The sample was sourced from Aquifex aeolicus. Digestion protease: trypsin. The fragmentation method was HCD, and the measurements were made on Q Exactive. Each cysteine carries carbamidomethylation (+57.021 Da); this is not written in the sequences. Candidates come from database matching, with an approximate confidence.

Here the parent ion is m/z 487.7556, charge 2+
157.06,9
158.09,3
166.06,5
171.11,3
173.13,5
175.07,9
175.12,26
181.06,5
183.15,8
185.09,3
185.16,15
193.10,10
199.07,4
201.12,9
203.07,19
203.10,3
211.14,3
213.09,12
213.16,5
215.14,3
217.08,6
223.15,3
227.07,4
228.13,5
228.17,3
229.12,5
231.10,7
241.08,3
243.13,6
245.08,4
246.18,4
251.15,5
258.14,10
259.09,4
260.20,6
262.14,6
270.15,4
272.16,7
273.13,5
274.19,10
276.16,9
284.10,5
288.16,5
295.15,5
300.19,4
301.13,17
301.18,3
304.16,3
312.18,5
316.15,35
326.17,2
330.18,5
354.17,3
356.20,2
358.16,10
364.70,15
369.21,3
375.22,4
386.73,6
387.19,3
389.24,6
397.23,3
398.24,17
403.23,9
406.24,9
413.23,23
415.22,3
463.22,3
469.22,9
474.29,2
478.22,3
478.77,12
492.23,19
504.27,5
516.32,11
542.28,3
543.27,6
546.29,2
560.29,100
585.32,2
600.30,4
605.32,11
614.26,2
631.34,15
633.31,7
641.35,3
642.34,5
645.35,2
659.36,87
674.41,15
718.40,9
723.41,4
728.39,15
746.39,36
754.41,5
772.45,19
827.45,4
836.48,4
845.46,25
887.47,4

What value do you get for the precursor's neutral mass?
973.497 Da [(m/z − 1.00728) × 2].

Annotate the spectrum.
175.12 -> y(1) +R, 312.18 -> y(2) +H, 413.23 -> y(3) +T, 560.29 -> y(4) +F, 659.36 -> y(5) +V, 330.18 -> y(5)^2, 772.45 -> y(6) +I, 386.73 -> y(6)^2, 887.47 -> y(7) +D, 203.07 -> b(2) +SD, 316.15 -> b(3) +I, 415.22 -> b(4) +V, 158.09 -> y(1)-NH3, 295.15 -> y(2)-NH3, 542.28 -> y(4)-H2O, 543.27 -> y(4)-NH3, 641.35 -> y(5)-H2O, 642.34 -> y(5)-NH3, 175.07 -> a(2), 288.16 -> a(3)

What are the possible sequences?
SDIVFTHR (99%)

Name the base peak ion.
The ion y(4) gives the peak at m/z 560.29; it corresponds to the last 4 residues (FTHR), charge 1+.

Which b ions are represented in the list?
b2, b3 and b4.